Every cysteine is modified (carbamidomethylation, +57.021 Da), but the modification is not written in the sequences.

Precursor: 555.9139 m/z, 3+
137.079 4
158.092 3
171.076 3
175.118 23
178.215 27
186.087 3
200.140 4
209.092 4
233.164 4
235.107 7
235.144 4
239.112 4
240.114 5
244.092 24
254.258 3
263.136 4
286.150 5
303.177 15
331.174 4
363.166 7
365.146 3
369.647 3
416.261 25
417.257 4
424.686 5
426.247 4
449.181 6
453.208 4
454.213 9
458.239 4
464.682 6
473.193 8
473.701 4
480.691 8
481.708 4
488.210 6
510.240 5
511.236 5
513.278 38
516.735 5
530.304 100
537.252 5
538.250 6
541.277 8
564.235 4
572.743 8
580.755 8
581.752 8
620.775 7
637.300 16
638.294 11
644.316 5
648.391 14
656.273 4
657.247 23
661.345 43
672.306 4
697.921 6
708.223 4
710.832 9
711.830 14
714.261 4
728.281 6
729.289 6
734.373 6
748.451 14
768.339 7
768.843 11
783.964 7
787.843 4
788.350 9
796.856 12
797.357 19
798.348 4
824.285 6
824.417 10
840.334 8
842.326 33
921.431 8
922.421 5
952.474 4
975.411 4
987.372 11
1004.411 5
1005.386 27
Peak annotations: 175.118 (y1), 303.177 (y2), 416.261 (y3), 530.304 (y4), 661.345 (y5), 331.174 (y5^2), 824.417 (y6), 581.752 (y9^2), 638.294 (y10^2), 711.830 (y11^2), 244.092 (b3), 657.247 (b6), 728.281 (b7), 842.326 (b8), 1005.386 (b9), 158.092 (y1-NH3), 286.150 (y2-NH3), 513.278 (y4-NH3), 644.316 (y5-NH3), 921.431 (y7-NH3), 572.743 (y9-H2O^2), 987.372 (b9-H2O), 186.087 (internal AN)
Putative peptide: AGDFLEANYMNLQR with an aluminium ion in place of three protons (+23.958 Da) (unlocalised), 0.90
Precursor neutral mass: 1664.720 Da

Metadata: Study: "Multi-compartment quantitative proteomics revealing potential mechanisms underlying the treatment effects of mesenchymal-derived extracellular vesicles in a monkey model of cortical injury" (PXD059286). The sample was sourced from Macaca mulatta. Recorded for this sample: material: depleted plasma; health: cortical injury of primary motor cortex; time: 14 days after injury (before second infusion). The proteins had been digested by trypsin. The instrument was Orbitrap Fusion Lumos, and the fragmentation method was HCD.